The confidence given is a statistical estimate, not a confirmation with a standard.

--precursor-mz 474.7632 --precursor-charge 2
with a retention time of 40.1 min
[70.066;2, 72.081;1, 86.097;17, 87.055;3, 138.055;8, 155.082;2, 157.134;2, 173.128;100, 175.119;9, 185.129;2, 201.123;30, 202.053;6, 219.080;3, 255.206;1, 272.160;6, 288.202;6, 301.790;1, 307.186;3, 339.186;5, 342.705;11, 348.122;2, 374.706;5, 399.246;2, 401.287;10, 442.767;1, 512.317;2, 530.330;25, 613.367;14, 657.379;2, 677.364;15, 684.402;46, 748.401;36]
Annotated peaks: y1 at 175.119, y2 at 288.202, y3 at 401.287, y4 at 530.330, y5 at 677.364, y5^2 at 339.186, y6 at 748.401, y6^2 at 374.706, b2 at 201.123, b3 at 272.160, y4-H2O at 512.317, y5-CH4SO at 613.367, y5-CH4SO^2 at 307.186, y6-CH4SO at 684.402, y6-CH4SO^2 at 342.705, a2 at 173.128, parent-CH4SO^2 at 442.767, int. LA-CO at 157.134, int. LA at 185.129, int. AM[+15.9949] at 219.080, int. AM[+15.9949]E at 348.122, immonium L/I at 86.097
Candidates, best first:
- SLAM[+15.9949]EILR (prob. 99%)
Mods: oxidation on M4; Chemical formula: C40H73N11O13S; Calculated monoisotopic mass: 947.5110 Da; Precursor error: +0.9 ppm; Matched intensity: 92%; Cleavages seen: 6 of 7; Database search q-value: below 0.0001; Neutral mass: 947.512 Da

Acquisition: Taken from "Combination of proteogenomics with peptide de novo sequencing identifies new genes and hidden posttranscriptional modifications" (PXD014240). The sample was obtained from Sordaria macrospora. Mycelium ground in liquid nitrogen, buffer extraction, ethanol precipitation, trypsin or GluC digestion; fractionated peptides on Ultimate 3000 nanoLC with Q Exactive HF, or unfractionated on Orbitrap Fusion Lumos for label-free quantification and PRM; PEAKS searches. The digest was prepared with trypsin.